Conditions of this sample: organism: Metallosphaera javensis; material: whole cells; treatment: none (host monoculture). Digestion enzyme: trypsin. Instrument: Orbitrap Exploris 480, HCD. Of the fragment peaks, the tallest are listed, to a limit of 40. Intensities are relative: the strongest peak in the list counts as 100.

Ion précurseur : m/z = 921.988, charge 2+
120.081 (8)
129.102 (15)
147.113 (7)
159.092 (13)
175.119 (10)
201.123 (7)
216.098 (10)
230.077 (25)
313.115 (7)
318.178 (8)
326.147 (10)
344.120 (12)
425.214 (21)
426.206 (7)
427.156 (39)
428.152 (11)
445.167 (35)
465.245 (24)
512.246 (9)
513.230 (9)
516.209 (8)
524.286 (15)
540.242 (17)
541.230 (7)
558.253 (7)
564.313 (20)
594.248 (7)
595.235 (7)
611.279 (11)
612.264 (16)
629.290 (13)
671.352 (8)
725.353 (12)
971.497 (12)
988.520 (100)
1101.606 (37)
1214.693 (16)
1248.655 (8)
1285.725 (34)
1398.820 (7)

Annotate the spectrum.
* 147.113 = y1 +K
* 318.178 = y3 +GN
* 465.245 = y4 +F
* 564.313 = y5 +V
* 988.520 = y9
* 1101.606 = y10 +I
* 1214.693 = y11 +I
* 1285.725 = y12 +A
* 1398.820 = y13 +I
* 230.077 = b2 +ND
* 344.120 = b3 +N
* 445.167 = b4 +T
* 558.253 = b5 +I
* 629.290 = b6 +A
* 129.102 = y1-H2O
* 971.497 = y9-NH3
* 427.156 = b4-H2O
* 540.242 = b5-H2O
* 541.230 = b5-NH3
* 611.279 = b6-H2O
* 612.264 = b6-NH3
* 725.353 = b7-NH3
* 216.098 = NT internal
* 326.147 = PNN internal
* 425.214 = PNNV internal
* 524.286 = PNNVV internal
* 671.352 = PNNVVF internal
* 120.081 = imm(F)

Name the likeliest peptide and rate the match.
1. NDNTIAIIPNNVVFGNK [0.99]

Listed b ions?
b2, b3, b4, b5 and b6.

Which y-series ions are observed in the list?
y1, y3, y4, y5, y9, y10, y11, y12 and y13.

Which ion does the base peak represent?
At m/z 988.520: y9, corresponding to the last 9 residues (PNNVVFGNK), charge 1+.

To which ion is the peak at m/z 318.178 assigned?
Ion y3 is the peak at m/z 318.178: the last 3 residues (GNK), charge 1+.